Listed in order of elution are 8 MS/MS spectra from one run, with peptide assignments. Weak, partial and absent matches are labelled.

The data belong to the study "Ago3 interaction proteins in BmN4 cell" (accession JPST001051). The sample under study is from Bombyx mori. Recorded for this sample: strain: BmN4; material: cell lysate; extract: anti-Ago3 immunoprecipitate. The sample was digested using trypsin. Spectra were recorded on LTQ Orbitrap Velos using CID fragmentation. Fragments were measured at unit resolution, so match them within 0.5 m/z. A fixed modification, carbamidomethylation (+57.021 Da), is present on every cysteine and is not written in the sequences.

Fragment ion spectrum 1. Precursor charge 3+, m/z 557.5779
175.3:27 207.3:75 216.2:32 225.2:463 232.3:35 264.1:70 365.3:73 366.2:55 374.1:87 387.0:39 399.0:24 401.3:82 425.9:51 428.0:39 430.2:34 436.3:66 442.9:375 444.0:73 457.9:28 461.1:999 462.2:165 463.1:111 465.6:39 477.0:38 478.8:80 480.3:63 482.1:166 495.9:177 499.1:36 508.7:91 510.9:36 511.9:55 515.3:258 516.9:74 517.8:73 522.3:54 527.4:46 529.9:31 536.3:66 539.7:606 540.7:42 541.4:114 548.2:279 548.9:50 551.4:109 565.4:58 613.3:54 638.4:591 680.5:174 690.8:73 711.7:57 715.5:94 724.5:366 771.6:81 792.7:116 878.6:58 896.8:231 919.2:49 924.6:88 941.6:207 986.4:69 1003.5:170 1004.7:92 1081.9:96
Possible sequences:
1) SHSNEINNHSDSSSR	0.90
Cleavages seen: 6 of 14
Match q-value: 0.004
Order not shown by the fragments: N4-I6, N7-H9, D11-R15
Peak labels: 638.4 y6 | 225.2 b2 | 680.5 y12(2+) | 1003.5 y9 | 792.7 y14(2+) | 551.4 y5 | 1004.7 y9 isotope | 207.3 b2-H2O

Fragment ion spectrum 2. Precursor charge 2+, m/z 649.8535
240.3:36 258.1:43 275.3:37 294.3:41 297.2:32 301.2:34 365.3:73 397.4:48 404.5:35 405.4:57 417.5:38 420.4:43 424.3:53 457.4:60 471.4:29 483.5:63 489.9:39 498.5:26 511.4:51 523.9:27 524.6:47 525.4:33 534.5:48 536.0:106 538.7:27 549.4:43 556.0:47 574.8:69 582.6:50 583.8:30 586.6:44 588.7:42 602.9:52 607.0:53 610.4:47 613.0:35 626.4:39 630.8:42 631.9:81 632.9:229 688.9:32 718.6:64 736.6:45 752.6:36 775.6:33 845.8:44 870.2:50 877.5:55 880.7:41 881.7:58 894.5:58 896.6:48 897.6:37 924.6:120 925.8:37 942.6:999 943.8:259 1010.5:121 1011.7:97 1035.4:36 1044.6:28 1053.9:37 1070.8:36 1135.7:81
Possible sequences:
1) LDQPKLDDVQK	0.45
Peak labels: 942.6 y8 | 943.8 y8 isotope | 924.6 y8-H2O | 536.0 y9(2+) | 1135.7 b10-NH3 | 275.3 y2

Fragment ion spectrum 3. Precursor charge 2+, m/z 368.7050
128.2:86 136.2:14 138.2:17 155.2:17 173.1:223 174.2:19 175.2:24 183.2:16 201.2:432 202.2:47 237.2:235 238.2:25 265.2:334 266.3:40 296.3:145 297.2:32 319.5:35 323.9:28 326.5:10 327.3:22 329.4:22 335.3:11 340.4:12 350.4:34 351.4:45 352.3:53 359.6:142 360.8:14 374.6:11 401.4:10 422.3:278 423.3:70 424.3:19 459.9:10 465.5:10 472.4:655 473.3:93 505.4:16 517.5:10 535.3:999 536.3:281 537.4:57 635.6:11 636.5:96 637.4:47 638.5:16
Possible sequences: unknown

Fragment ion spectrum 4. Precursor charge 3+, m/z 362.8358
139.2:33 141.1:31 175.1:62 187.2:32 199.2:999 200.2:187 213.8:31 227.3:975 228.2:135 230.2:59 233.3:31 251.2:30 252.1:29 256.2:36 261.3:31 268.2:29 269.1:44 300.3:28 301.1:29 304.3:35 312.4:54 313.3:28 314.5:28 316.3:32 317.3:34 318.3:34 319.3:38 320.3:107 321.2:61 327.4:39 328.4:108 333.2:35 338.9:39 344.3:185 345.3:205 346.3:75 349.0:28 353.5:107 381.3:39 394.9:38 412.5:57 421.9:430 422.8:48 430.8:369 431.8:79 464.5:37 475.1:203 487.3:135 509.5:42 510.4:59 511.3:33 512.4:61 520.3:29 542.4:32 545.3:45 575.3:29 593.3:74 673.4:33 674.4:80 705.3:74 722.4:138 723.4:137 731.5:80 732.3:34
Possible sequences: unidentified

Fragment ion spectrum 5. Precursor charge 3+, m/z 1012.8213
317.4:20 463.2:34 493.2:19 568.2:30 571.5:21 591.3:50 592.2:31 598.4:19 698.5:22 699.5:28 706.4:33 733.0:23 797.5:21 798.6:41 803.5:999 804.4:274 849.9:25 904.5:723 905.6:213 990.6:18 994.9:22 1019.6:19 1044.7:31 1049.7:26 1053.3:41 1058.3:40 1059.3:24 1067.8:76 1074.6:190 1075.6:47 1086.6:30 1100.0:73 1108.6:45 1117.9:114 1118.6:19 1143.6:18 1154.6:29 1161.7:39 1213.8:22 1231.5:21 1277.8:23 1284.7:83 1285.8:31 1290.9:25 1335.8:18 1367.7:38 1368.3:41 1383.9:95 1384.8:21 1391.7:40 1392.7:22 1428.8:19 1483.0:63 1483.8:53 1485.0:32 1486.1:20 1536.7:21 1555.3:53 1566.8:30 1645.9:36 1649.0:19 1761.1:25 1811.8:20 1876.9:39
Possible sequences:
1) VTQGTVTPTHYVVVYDDSGITPDQCQR	0.99
Cleavages seen: 12 of 26
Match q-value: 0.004
Order not shown by the fragments: V1-V12, G19-I20, Q26-R27
Peak labels: 803.5 y6 | 904.5 y7 | 804.4 y6 isotope | 905.6 y7 isotope | 1074.6 y9 | 1117.9 b21(2+) | 1383.9 b13 | 1284.7 b12 | 1483.0 b14 | 1483.8 b14 isotope | 591.3 y4 | 1075.6 y9 isotope | 1108.6 b21-H2O(2+) | 1391.7 y12 | 1161.7 y10 | 1367.7 b25(2+) | 1645.9 b15 | 463.2 y3 | 706.4 y5 | 1285.8 b12 isotope | 733.0 b14-H2O(2+) | 1392.7 y12 isotope | 1384.8 b13 isotope | 1536.7 y13-H2O

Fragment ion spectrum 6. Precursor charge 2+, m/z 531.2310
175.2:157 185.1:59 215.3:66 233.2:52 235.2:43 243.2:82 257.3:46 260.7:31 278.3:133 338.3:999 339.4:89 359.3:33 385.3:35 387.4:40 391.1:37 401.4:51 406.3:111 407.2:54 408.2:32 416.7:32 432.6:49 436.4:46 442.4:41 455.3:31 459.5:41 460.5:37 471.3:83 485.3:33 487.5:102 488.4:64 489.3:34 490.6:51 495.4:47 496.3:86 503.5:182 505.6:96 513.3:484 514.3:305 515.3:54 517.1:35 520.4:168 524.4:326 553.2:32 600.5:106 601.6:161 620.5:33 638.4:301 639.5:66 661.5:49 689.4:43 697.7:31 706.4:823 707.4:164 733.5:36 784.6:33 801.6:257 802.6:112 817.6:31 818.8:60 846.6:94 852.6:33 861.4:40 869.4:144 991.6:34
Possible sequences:
1) EMYNWYR	0.90
Cleavages seen: 5 of 6
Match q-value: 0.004
Order not shown by the fragments: E1-M2
Peak labels: 338.3 y2 | 706.4 b5-H2O | 524.4 y3 | 638.4 y4 | 801.6 y5 | 520.4 b4-H2O | 707.4 b5-H2O isotope | 175.2 y1 | 869.4 b6-H2O | 802.6 y5 isotope | 406.3 b3-H2O | 243.2 b2-H2O | 639.5 y4 isotope | 233.2 a2 | 401.4 y5(2+)

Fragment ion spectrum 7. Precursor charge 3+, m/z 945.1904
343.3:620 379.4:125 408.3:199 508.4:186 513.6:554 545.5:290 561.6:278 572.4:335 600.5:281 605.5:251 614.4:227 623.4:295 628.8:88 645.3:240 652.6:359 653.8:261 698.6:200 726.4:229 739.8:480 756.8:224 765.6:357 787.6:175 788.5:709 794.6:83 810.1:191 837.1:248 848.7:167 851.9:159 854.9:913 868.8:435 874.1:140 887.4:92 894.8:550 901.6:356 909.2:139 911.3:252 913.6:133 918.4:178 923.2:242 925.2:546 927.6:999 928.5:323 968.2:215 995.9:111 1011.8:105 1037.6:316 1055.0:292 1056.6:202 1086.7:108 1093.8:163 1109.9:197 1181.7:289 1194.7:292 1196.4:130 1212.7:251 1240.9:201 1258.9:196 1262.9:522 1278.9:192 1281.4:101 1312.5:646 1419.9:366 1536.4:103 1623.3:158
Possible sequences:
1) ILGPDVAVETSETPIVSAISDSPVIVPK	0.90
Cleavages seen: 10 of 27
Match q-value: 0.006
Order not shown by the fragments: I1-V8, S11-E12, T13-V16, S17-A18, I19-S20, P23-I25, V26-K28
Peak labels: 854.9 y8 | 343.3 y3 | 894.8 b9 | 739.8 y7 | 652.6 y6 | 765.6 b8 | 1055.0 y10 | 911.3 y18-H2O(2+) | 1212.7 y12 | 1623.3 y16 | 995.9 b10

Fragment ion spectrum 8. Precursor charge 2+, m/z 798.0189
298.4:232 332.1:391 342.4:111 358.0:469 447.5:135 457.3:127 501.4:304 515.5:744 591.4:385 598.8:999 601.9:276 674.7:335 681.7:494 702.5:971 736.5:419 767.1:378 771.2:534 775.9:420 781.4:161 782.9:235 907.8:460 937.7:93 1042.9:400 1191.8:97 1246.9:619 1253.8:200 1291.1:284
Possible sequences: not identified